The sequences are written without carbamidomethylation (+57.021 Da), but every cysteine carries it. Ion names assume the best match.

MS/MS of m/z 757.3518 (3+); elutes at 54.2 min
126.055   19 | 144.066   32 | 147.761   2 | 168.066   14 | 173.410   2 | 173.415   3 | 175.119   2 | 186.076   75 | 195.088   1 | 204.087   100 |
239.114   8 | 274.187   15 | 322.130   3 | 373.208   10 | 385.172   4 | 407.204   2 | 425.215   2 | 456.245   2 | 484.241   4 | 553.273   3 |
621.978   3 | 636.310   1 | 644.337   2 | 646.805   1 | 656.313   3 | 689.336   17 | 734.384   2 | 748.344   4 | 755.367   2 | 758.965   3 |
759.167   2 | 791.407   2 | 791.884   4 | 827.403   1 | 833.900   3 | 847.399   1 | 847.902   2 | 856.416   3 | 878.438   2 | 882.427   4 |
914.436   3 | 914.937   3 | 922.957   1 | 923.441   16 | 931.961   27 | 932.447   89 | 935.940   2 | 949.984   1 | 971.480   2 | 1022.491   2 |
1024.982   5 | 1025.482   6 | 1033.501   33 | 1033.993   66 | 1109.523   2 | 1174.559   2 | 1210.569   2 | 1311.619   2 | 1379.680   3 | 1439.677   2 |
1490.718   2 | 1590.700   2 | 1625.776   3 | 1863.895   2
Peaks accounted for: {"274.19": "y2", "239.11": "b2", "553.27": "b5", "407.20": "b4-H2O", "1022.49": "y10", "1109.52": "y11", "425.22": "b4", "791.41": "y7", "175.12": "y1", "734.38": "y6", "878.44": "y8"}
Proposed peptides:
1. HTSVQT[+203.0794]T[+203.0794]SSGSGPFTDVR [very low]
2. HTSVQTT[+203.0794]S[+203.0794]SGSGPFTDVR [very low]
3. HTSVQTTS[+203.0794]S[+203.0794]GSGPFTDVR [very low]
Too few site-determining ions to place the modification firmly.

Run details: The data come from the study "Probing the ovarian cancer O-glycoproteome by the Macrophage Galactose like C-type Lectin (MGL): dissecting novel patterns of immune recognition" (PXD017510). In terms of species, the sample is from Homo sapiens. Recorded for this sample: strain: OVCAR-3; material: secretome (conditioned culture medium); genotype: COSMC knockout (SimpleCell); medium: RPMI 1640 with 10% fetal calf serum; health: ovarian cancer; extract: VVA lectin weak affinity chromatography Tn-glycopeptide enrichment. Proteolysis was carried out with trypsin. Recorded with HCD fragmentation (instrument: Orbitrap Fusion).